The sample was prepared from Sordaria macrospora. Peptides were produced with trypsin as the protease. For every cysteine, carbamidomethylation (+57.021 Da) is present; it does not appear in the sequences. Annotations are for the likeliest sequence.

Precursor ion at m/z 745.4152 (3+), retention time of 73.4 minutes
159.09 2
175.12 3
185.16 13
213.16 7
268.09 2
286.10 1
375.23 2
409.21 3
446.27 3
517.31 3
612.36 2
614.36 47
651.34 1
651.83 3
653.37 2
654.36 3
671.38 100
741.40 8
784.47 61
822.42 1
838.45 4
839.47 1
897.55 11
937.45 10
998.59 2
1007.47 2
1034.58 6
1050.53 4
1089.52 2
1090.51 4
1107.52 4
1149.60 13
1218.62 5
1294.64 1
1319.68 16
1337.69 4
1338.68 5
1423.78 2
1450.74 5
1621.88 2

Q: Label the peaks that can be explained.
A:
175.12 → y1 +R
375.23 → y3 +LS
446.27 → y4 +A
517.31 → y5 +A
614.36 → y6 +P
671.38 → y7 +G
784.47 → y8 +L
897.55 → y9 +L
998.59 → y10 +T
213.16 → b2 +VL
612.36 → b5 +GWR
741.40 → b6 +E
838.45 → b7 +P
1034.58 → b9 +PV
1149.60 → b10 +D
1337.69 → b12 +ST
653.37 → y7-H2O
654.36 → y7-NH3
1218.62 → b11-H2O
1319.68 → b12-H2O
185.16 → a2
409.21 → internal-PPVD
159.09 → W immonium

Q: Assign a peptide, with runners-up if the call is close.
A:
1) VLGWREPPVDSTLLGPAALSR: 0.99